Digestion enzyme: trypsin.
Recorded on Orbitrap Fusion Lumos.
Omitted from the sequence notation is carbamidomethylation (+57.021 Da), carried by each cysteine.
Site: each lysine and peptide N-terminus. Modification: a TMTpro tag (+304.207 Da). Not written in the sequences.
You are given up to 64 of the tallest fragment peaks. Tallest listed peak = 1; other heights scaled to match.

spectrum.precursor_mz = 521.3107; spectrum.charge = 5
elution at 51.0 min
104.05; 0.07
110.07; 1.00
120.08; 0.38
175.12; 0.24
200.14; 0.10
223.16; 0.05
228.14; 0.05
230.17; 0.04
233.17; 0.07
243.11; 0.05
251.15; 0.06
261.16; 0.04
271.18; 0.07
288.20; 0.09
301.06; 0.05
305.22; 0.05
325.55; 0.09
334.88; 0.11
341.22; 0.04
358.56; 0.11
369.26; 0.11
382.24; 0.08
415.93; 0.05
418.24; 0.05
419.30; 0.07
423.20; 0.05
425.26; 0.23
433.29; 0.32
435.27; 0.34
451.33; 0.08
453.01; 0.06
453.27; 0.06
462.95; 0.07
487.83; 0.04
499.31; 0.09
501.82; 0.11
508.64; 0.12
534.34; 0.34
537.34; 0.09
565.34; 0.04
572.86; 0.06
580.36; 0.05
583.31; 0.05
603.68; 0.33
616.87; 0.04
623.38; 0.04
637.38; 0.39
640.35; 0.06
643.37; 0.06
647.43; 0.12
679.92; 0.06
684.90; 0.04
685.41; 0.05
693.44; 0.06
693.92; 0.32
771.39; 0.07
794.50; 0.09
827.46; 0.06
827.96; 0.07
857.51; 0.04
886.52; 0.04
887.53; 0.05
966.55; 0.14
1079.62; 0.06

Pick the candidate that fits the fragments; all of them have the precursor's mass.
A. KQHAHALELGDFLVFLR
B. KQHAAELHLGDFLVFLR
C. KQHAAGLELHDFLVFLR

B fits best. Match counts for b and y ions: 17 for A, 23 for B and 16 for C.

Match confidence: 0.99
Assignments: immonium H (110.07), b6²⁺ (637.38), immonium F (120.08), y4 (534.34), y3 (435.27), b11³⁺ (603.68), b7²⁺ (693.92), b2²⁺ (433.29), y1 (175.12), b6³⁺ (425.26), y8 (966.55), b8³⁺ (508.64), y5 (647.43), b3²⁺ (501.82), b1²⁺ (369.26), b3³⁺ (334.88), b4³⁺ (358.56), b4²⁺ (537.34), y6 (794.50), y2 (288.20), b5³⁺ (382.24), y2-NH3 (271.18), b7³⁺ (462.95), int. FL-CO (233.17), int. LH (251.15), b5²⁺ (572.86), y9 (1079.62), b7-NH3²⁺ (685.41), int. LH-CO (223.16), whole tag (305.22), y3-NH3 (418.24), b10³⁺ (565.34), int. FL (261.16)